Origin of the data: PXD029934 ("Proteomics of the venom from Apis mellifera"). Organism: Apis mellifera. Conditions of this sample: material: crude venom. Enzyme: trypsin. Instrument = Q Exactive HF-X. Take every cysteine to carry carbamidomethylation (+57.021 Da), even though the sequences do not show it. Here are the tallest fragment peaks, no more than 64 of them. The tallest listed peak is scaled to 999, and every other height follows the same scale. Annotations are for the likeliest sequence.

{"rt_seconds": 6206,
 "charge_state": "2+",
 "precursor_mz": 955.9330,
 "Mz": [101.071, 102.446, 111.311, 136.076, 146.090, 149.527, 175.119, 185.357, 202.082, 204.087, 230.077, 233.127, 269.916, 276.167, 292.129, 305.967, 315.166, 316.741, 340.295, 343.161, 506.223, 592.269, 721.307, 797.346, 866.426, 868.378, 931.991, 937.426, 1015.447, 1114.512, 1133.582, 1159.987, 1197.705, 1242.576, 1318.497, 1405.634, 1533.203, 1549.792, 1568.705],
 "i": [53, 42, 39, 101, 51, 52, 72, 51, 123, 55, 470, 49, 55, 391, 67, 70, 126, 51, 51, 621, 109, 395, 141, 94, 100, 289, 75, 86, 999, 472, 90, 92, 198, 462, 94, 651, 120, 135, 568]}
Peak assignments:
  1015.45 y9
  1405.63 y12
  343.16 b3
  1568.71 y13
  1114.51 y10
  230.08 b2
  1242.58 y11
  592.27 y6
  276.17 y2
  868.38 y8
  721.31 y7
  315.17 a3
  202.08 a2
  506.22 b4
  136.08 Imm-Y
  797.35 b6
  175.12 y1
  292.13 int(YQ)
  101.07 Imm-Q
Sequence: NDIYYQVFFEGGSDTR (prob. 99%)
Modified residues: none
Monoisotopic mass: 1909.8483 Da
Mass error: +1.7 ppm
Share of listed intensity explained: 80%
Bonds covered: 11 of 15
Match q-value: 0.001
Measured neutral mass: 1909.851 Da